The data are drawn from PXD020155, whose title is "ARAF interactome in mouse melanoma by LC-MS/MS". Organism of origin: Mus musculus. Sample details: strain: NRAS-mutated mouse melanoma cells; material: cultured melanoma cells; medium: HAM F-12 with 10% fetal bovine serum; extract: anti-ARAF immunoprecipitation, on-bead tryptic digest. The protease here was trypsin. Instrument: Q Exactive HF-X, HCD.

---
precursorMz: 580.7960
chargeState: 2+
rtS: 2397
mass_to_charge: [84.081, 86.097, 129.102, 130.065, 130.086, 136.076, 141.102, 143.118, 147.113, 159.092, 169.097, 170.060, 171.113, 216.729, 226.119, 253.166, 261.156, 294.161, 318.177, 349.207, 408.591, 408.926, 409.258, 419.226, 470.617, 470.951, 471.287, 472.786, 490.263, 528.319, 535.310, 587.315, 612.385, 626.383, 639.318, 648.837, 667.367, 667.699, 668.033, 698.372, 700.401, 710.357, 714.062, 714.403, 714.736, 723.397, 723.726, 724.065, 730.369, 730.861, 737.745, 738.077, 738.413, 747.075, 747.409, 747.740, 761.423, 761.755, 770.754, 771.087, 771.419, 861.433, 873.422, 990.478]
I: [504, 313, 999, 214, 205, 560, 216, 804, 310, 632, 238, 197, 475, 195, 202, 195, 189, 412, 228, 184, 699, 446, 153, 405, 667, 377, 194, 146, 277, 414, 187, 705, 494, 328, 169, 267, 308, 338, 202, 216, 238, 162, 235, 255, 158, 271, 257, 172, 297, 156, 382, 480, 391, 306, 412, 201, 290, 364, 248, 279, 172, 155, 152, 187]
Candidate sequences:
- AVEYYSVTTK	0.99
PTMs: none | Chemical formula: C53H81N11O18 | Calculated mass: 1159.5761 Da | Explained intensity: 23% | Backbone bonds with an ion: 6 of 9 | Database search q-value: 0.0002 | Protein: Constitutive coactivator of PPAR-gamma-like protein 2 (Fam120c, Q8C3F2) | Residues: 395-404
Fragment annotation:
84.081,K-NH3 immonium
129.102,y1-H2O+
130.086,y1-NH3+
136.076,Y immonium
143.118,a2+
147.113,y1+
171.113,b2+
349.207,y3+
535.310,y5+
698.372,y6+
861.433,y7+
990.478,y8+